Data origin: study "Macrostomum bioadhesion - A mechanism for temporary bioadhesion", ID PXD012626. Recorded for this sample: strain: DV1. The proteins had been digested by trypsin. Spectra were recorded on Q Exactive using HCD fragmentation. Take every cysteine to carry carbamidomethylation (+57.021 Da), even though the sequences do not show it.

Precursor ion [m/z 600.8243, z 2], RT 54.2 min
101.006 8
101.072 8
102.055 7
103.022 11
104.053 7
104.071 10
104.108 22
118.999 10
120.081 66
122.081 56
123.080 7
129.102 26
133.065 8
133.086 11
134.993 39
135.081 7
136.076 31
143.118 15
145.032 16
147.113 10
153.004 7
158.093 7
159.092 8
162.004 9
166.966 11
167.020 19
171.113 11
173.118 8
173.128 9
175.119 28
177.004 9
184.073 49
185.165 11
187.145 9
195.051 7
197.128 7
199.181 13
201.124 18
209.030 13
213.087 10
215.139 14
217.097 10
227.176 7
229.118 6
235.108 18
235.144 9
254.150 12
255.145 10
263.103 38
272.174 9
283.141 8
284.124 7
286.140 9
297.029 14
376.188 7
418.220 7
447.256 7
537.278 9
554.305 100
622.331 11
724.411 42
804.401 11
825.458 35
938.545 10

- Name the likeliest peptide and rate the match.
  1. FDLTGIPNAPR (confident, 99%)

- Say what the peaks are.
  120.081 (imm(F)); 158.093 (y1-NH3); 175.119 (y1); 235.108 (a2); 255.145 (y2-NH3); 263.103 (b2); 272.174 (y2); 283.141 (int PNA); 376.188 (b3); 537.278 (y5-NH3); 554.305 (y5); 724.411 (y7); 825.458 (y8); 938.545 (y9)

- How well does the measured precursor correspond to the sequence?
  The calculated m/z equals 600.8222; accordingly, the error equals +3.5 ppm.

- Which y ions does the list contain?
  y1, y2, y5, y7, y8 and y9.